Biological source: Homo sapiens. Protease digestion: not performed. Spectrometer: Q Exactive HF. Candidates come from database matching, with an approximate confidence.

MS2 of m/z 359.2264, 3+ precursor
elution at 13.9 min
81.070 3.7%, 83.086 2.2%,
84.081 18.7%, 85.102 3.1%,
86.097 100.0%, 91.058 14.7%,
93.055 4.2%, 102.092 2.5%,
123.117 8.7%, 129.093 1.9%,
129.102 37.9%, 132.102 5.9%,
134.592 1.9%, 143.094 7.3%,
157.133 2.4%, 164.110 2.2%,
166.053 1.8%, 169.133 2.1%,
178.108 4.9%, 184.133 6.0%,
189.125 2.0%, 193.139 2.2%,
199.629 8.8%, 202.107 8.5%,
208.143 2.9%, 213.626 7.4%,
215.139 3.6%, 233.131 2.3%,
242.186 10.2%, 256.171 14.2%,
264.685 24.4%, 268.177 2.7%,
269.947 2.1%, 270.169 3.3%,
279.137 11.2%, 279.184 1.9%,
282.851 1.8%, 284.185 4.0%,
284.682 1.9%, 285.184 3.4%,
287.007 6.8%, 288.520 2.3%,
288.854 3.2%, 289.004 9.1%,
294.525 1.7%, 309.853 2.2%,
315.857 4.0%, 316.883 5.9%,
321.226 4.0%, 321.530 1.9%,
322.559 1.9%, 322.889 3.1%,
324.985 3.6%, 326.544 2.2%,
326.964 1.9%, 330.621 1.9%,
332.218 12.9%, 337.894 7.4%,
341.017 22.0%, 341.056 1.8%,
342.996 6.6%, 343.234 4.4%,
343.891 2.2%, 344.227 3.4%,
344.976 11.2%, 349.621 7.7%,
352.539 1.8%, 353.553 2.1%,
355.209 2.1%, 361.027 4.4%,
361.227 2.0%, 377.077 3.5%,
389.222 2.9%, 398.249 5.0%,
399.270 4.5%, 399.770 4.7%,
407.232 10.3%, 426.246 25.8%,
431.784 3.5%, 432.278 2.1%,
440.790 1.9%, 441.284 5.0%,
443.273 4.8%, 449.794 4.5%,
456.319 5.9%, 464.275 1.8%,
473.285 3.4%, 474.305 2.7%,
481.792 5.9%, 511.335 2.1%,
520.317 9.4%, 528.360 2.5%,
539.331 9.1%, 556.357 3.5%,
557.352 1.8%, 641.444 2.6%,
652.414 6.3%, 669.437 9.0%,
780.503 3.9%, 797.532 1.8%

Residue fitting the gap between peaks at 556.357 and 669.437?
It works out to 113.080, which fits leucine or isoleucine (L/I) (residue mass 113.084).

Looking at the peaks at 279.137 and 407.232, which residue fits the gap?
The gap comes to 128.095. The residue that fits is lysine (K), residue mass 128.095.

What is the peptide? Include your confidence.
KRSAILKM(+15.99)I, 0.95

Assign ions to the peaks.
imm(K-NH3) 84.081; imm(L/I) 86.097; y1 132.102; b2-NH3++ 134.592; b3-NH3++ 178.108; b4-NH3++ 213.626; y2-CH4SO 215.139; b2-NH3 268.177; b5-NH3++ 270.169; y2 279.137; p-CH4SO+++ 337.894; y3-CH4SO 343.234; p-NH3+++ 353.553; b3-NH3 355.209; y3-H2O 389.222; b7++ 399.270; y3 407.232; b4-NH3 426.246; b4 443.273; y4-CH4SO 456.319; b8-NH3++ 464.275; y4 520.317; a5 528.360; b5-NH3 539.331; b5 556.357; a6 641.444; b6-NH3 652.414; b6 669.437; b7-NH3 780.503; b7 797.532